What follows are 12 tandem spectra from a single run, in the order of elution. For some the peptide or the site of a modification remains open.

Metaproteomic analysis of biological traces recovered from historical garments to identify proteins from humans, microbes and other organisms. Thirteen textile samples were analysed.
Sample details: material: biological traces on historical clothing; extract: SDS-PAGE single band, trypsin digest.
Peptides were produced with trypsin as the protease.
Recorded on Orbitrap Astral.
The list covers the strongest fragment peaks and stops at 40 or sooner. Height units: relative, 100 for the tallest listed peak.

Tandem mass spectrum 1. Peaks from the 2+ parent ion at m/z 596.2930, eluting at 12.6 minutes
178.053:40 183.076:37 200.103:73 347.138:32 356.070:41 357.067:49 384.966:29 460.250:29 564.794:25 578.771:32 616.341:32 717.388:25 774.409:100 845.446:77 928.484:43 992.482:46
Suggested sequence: AQM[Oxidation]AKAAAEER, 0.80
Precursor neutral mass: 1190.571 Da
Marked peaks:
ion	m/z
b2-NH3	183.076
b2	200.103
b3	347.138
y7	774.409
y8	845.446
y9-CH4SO	928.484
y9	992.482

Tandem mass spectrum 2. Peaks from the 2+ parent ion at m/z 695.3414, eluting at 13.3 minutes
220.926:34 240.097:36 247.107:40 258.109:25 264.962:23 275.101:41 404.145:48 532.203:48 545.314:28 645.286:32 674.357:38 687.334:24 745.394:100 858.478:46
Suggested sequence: unknown
Precursor neutral mass: 1388.668 Da

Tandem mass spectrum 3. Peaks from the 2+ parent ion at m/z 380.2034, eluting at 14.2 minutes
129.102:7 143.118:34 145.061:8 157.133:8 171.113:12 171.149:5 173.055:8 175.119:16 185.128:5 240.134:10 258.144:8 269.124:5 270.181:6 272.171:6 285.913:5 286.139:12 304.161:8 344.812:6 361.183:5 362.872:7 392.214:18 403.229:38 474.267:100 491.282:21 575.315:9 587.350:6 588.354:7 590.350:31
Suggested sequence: unidentified
Precursor neutral mass: 758.392 Da

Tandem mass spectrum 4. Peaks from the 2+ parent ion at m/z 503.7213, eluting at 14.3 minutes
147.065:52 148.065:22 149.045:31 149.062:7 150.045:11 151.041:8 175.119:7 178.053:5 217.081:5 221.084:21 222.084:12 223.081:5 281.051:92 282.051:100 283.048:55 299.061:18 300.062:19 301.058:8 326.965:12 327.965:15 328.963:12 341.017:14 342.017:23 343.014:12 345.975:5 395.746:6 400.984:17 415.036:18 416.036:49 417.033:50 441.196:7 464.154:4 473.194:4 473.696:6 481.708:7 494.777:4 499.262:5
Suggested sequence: no peptide assigned
Precursor neutral mass: 1005.428 Da

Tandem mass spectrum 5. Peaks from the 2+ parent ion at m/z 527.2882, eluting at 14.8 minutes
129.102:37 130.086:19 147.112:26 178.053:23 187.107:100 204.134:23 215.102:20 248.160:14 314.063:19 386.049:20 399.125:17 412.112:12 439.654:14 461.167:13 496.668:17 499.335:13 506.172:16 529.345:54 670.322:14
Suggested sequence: no confident match
Precursor neutral mass: 1052.562 Da

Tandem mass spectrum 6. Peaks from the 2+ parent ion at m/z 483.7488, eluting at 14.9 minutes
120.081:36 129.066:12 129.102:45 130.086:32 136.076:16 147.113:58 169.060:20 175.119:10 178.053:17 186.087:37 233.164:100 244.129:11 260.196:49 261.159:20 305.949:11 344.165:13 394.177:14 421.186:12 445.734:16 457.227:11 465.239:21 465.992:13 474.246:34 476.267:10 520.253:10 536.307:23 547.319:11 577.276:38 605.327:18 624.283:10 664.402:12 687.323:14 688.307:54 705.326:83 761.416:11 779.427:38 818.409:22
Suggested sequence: unknown
Precursor neutral mass: 965.483 Da

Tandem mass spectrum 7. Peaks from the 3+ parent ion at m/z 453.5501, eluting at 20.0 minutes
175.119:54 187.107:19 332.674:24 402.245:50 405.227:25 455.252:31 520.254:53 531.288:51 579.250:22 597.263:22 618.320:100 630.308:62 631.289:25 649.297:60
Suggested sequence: VSHADSIEDMVR, 0.98
Formula: C55H91N17O21S | Error: -0.8 ppm | Explained intensity: 47% | Precursor neutral mass: 1357.628 Da
Marked peaks:
ion	m/z
y1	175.119
b2	187.107
y3	405.227
y4	520.254
b6-H2O	579.250
b6	597.263
y5-H2O	631.289
y5	649.297

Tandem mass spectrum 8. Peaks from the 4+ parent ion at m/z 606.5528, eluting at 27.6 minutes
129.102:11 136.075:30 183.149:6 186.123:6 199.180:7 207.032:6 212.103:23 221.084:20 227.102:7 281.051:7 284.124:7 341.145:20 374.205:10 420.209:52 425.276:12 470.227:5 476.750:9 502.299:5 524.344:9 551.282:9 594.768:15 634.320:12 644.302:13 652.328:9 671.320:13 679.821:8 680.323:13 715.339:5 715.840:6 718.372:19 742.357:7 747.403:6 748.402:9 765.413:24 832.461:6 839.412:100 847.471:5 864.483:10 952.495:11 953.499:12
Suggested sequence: KGDKGM[Oxidation]NASPEGVAAYLSENAGKL, 0.90
Formula: C102H167N29O37S | Error: +0.9 ppm | Explained intensity: 20% | Precursor neutral mass: 2422.182 Da
Marked peaks:
ion	m/z
Y immonium	136.075
b2	186.123
b3-NH3	284.124
y5	502.299
b12^2	594.768
b13^2	644.302
b14^2	679.821
b15^2	715.339
b15^2 isotope	715.840
y7	718.372

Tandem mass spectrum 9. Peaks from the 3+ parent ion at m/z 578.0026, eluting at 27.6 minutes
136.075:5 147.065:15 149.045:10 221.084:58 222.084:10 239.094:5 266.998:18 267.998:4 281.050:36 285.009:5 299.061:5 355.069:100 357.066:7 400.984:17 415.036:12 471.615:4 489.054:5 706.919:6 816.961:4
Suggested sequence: no confident match
Precursor neutral mass: 1730.986 Da

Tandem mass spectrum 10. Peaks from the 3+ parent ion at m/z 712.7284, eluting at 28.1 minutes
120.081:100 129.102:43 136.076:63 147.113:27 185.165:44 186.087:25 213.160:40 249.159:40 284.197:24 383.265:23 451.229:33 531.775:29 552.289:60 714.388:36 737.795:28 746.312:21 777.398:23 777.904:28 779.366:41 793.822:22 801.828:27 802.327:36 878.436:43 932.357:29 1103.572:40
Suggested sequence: not identified
Precursor neutral mass: 2135.163 Da

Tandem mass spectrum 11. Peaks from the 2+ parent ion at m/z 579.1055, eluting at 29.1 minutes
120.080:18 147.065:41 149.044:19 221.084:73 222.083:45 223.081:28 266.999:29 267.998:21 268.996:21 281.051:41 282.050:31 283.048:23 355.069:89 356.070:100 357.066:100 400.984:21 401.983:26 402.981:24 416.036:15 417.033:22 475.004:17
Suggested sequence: no peptide assigned
Precursor neutral mass: 1156.196 Da

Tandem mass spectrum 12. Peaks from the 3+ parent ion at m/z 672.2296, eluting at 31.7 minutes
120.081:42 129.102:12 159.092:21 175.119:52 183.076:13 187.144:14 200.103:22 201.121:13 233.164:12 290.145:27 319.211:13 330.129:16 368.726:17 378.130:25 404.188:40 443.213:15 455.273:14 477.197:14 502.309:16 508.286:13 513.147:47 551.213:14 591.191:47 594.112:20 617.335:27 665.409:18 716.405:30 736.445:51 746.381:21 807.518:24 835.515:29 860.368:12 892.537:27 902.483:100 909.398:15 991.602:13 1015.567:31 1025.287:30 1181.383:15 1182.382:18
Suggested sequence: unassigned
Precursor neutral mass: 2013.667 Da